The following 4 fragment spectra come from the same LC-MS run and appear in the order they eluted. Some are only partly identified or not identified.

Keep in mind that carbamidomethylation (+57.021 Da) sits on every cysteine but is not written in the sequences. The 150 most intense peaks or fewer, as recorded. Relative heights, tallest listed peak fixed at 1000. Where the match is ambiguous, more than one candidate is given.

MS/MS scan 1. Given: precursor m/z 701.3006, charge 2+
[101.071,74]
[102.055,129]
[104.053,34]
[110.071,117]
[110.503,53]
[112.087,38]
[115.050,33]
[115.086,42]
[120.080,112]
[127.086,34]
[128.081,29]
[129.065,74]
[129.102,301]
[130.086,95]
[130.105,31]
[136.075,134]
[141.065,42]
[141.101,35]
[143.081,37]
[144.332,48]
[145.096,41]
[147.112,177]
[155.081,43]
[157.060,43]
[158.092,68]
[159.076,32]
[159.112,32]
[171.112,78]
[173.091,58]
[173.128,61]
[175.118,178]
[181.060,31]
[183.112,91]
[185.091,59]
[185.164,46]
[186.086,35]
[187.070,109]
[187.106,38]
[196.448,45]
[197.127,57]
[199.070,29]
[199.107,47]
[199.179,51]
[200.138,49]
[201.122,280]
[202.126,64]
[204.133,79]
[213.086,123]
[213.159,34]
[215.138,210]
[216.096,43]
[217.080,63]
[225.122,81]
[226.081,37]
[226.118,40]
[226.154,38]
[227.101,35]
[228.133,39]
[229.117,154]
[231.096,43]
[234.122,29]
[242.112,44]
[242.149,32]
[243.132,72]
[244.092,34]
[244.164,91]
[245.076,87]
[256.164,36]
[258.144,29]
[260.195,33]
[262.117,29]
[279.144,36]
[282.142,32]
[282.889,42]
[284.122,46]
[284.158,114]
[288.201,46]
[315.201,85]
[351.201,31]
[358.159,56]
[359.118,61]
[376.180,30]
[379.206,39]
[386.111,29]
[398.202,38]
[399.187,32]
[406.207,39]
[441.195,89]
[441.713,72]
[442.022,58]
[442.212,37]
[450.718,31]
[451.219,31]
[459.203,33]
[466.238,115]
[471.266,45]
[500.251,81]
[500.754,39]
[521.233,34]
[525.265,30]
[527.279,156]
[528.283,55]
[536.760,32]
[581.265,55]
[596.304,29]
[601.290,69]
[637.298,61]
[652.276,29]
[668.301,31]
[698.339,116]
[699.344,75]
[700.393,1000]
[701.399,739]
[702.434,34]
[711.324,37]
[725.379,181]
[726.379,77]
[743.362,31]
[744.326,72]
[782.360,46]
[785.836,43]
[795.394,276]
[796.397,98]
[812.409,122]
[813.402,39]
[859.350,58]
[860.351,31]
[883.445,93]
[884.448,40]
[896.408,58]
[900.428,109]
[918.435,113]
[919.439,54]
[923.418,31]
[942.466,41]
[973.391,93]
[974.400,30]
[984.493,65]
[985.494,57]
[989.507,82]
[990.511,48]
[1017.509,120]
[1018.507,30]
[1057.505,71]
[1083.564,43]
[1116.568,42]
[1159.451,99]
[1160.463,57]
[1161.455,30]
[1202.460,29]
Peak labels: a2 215.138; y1 175.118; Imm-Y 136.075; a1 102.055; y4 466.238; Imm-F 120.080; y10 1159.451; y8 973.391; b2-18 225.122; y6 744.326; b2 243.132; y1-17 158.092; y7 859.350; y10 M+1 1160.463; y5 581.265; y3 379.206; Imm-R-17 112.087; b3-18 282.142; y7 M+1 860.351; y8 M+1 974.400
Leading candidate: ELGENDYDSGFR (0.90)

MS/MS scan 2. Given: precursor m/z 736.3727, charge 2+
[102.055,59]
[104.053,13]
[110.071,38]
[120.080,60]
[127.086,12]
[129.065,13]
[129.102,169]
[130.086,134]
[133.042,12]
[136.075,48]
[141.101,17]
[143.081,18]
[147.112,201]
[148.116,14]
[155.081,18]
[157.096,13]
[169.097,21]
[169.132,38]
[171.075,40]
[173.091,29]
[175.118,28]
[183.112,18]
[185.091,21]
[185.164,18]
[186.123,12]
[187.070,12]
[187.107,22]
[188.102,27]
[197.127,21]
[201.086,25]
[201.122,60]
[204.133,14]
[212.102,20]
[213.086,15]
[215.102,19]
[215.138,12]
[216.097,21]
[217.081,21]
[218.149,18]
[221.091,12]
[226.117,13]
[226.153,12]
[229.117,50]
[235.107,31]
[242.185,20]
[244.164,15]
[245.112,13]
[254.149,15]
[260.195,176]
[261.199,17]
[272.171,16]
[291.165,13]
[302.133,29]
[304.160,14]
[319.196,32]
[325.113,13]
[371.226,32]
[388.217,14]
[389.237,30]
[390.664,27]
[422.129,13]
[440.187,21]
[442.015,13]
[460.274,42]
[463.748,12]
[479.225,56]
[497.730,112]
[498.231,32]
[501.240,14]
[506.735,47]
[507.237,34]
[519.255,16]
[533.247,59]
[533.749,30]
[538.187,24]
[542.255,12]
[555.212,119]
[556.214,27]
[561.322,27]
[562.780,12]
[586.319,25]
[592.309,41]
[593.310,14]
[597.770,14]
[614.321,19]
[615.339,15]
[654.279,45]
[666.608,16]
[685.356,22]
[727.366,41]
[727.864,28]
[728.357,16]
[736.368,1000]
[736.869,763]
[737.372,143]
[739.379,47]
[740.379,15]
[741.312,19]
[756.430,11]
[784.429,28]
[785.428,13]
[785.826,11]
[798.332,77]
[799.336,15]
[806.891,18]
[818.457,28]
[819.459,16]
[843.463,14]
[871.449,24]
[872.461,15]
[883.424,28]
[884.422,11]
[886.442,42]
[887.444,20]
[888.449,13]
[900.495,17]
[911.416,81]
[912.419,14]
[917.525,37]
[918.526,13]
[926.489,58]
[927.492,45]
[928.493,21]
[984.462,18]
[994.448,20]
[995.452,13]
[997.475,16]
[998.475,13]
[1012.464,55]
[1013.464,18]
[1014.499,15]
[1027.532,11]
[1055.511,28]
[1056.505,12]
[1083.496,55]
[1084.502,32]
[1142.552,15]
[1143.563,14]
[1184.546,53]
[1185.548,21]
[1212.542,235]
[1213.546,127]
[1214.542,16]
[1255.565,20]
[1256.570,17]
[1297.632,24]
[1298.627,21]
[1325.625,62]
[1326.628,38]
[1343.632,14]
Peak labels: prec^2+ 736.368; prec^2+ M+1 736.869; b12 1212.542; y1 147.112; y2 260.195; y1-18 129.102; prec^2+ M+2 737.372; y1-17 130.086; b12 M+1 1213.546; b5 555.212; b10-18^2+ 497.730; b9 911.416; b8 798.332; b13 1325.625; Imm-E 102.055; b11-18^2+ 533.247; b11 1083.496; b10 1012.464; a12 1184.546; b10^2+ 506.735; b6 654.279; y4 460.274; prec-18^2+ 727.366; b13 M+1 1326.628; y9 917.525; b10^2+ M+1 507.237; y3-18 371.226; b10-18^2+ M+1 498.231; b11 M+1 1084.502; b11-18^2+ M+1 533.749; y3 389.237; internal DVS 302.133; internal TA 173.091; y8 818.457; a9 883.424; a11 1055.511; prec-18^2+ M+1 727.864; b8-18^2+ 390.664; y5 561.322; b5 M+1 556.214; internal AE 201.086; b5-17 538.187; a13 1297.632; internal VS 187.107; a12 M+1 1185.548; b4 440.187; internal VS-18 169.097; a13 M+1 1298.627; internal LT-18 197.127; b10-18 994.448; y2-18 242.185; b7 741.312; internal DV 215.102; b10 M+1 1013.464; a10 984.462; internal TA-18 155.081; y2 M+1 261.199; y9-17 900.495; y8 M+1 819.459; b12 M+2 1214.542; b8 M+1 799.336; b12-18^2+ 597.770; b9 M+1 912.419; y1 M+1 148.116; y9 M+1 918.526; b10-18 M+1 995.452; internal LT 215.138; internal GE 187.070; b11^2+ 542.255; a9 M+1 884.422
Leading candidate: RN[Ammonia-loss]GEDVSGLTAELK (0.70)

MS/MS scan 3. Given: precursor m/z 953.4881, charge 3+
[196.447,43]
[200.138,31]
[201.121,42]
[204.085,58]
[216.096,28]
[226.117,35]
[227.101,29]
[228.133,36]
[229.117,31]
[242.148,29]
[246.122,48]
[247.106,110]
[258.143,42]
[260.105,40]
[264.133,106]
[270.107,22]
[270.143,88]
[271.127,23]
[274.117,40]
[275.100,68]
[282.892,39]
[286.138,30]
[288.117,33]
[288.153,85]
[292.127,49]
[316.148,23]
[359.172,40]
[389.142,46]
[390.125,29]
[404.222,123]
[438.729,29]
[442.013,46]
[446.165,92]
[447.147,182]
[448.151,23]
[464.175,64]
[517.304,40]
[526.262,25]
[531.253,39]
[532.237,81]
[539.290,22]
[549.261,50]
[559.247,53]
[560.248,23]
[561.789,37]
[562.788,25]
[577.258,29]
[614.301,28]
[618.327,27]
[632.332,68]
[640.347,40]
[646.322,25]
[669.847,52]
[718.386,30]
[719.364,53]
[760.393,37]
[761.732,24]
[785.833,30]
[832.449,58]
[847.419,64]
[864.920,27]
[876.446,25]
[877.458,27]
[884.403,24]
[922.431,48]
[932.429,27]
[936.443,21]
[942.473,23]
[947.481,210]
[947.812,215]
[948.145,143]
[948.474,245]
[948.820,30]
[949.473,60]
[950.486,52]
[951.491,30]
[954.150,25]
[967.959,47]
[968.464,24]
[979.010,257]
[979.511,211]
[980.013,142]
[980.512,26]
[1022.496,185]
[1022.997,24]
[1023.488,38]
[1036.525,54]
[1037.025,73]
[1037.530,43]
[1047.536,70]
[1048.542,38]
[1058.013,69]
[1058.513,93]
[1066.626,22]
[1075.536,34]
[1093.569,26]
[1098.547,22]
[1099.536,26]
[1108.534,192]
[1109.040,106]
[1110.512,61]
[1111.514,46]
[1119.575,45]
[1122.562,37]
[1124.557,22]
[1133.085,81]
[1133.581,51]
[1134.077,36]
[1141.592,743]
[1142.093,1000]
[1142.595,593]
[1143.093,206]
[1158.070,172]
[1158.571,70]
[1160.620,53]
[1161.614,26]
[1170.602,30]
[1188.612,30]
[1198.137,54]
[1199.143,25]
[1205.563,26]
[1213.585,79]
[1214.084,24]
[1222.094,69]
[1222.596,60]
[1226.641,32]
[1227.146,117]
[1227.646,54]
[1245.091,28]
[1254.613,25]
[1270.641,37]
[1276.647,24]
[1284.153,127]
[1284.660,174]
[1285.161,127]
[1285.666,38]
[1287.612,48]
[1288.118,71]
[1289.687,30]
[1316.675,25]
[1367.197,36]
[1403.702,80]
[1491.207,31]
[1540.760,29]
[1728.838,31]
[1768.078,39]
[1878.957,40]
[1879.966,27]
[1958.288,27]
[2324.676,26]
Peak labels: y20^2+ M+1 1142.093; y20^2+ 1141.592; y20^2+ M+2 1142.595; y17^2+ 979.010; prec-18^3+ M+3 948.474; prec-18^3+ M+1 947.812; y17^2+ M+1 979.511; prec-18^3+ 947.481; y20^2+ M+3 1143.093; b4-17 447.147; y23^2+ M+1 1284.660; prec-18^3+ M+2 948.145; y17^2+ M+2 980.013; y23^2+ M+2 1285.161; y23^2+ 1284.153; y3 404.222; a2 264.133; b4-18 446.165; internal VTS-18 270.143; internal VTS 288.153; y20-17^2+ 1133.085; y18^2+ M+1 1037.025; y9 1047.536; b2-17 275.100; y5 632.332; y7 847.419; b4 464.175; y21^2+ 1198.137; y18^2+ 1036.525; y10 1160.620; b5-18 559.247; y20-17^2+ M+1 1133.581; a5 549.261; b2 292.127; b3-18 389.142; y18^2+ M+2 1037.530; internal VT 201.121; internal MNI 359.172; b2-18 274.117; y9 M+1 1048.542; y23^2+ M+3 1285.666; y6 760.393; internal NI 228.133; y20-17^2+ M+2 1134.077; y22^2+ 1226.641; internal NI-28 200.138; internal LD 229.117; b21^2+ 1170.602; internal N[Deamidated]GI 286.138; b3-17 390.125; b5 577.258; internal IQ 242.148; internal SQ 216.096; y17^2+ M+3 980.512; y10 M+1 1161.614; b8-18 884.403; b4-17 M+1 448.151; b5-18 M+1 560.248; internal PLDGR 539.290
Leading candidate: QYN[Deamidated]GIPLDGRPMNIQLVTSQIDTQR (0.98)

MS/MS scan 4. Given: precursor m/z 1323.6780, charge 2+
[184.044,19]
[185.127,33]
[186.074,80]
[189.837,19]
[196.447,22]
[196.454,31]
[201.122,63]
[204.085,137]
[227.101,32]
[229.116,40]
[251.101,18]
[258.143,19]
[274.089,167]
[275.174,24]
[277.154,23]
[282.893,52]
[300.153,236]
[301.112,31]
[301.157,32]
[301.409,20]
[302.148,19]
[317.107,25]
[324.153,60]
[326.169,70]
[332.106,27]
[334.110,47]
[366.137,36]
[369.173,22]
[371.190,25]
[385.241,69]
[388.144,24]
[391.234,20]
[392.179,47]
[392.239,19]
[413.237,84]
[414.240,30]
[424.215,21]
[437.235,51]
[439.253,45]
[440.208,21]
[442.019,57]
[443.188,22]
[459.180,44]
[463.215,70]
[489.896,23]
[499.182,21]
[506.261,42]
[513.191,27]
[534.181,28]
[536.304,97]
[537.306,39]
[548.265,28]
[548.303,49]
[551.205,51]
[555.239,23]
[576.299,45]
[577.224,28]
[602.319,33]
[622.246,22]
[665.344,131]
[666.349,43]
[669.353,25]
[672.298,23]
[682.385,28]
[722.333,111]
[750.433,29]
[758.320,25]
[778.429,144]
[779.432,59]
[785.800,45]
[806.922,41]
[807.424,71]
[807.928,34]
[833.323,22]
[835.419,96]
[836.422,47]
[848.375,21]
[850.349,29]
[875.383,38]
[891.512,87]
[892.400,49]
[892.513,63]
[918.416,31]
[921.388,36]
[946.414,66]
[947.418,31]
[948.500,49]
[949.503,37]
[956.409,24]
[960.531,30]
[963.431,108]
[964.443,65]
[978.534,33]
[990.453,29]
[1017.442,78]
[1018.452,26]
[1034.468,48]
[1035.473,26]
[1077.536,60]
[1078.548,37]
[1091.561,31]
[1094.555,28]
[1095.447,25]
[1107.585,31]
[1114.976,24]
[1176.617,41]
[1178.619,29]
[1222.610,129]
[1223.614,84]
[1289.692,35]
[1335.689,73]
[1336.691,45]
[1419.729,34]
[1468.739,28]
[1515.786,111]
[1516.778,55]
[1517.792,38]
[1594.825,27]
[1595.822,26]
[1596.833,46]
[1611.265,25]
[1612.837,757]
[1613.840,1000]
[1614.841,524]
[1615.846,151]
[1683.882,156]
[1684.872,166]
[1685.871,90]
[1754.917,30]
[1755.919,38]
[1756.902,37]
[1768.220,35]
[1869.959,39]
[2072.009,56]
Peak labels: y14 M+1 1613.840; y14 1612.837; y14 M+2 1614.841; b3 300.153; y15 M+1 1684.872; y15 1683.882; y14 M+3 1615.846; internal PPELVE 665.344; y6 722.333; y13 1515.786; b9 963.431; internal PPELV 536.304; y7 835.419; y15 M+2 1685.871; b4 413.237; b10-17 1017.442; y14^2+ M+1 807.424; a4 385.241; b9-17 946.414; b9 M+1 964.443; y9 1077.536; internal PPE 324.153; y13 M+1 1516.778; internal PPEL 437.235; b8 892.400; y8 948.500; a5 548.303; b10 1034.468; y7 M+1 836.422; internal DLY 392.179; y14-18 M+2 1596.833; b5 576.299; internal PELV 439.253; internal PPELVE M+1 666.349; y4 506.261; y14^2+ 806.922; y10 1176.617; internal PPELV M+1 537.306; y13 M+2 1517.792; y16 M+1 1755.919; y9 M+1 1078.548; y8 M+1 949.503; y11 1289.692; y14^2+ M+2 807.928; b2 185.127; b3 M+1 301.157; internal DNA 301.112; b9-17 M+1 947.418; b4 M+1 414.240; y16 1754.917; y14-18 1594.825; internal SED 332.106; b10-17 M+1 1018.452; y14-18 M+1 1595.822; b10 M+1 1035.473; internal SDN 317.107; internal SDNA 388.144; y3 391.234
Leading candidate: ALDLYSDNAAPPELVEILSEDIMK (0.90)

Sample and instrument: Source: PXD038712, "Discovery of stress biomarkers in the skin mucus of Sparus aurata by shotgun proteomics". Species: Sparus aurata. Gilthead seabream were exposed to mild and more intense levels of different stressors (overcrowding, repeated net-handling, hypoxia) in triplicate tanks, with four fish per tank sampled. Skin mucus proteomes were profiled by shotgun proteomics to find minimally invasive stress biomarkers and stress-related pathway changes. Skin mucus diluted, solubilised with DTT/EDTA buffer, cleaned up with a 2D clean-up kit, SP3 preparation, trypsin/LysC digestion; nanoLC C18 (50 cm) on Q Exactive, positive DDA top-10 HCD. Peptides were generated by digestion with trypsin. Acquisition instrument: Q Exactive.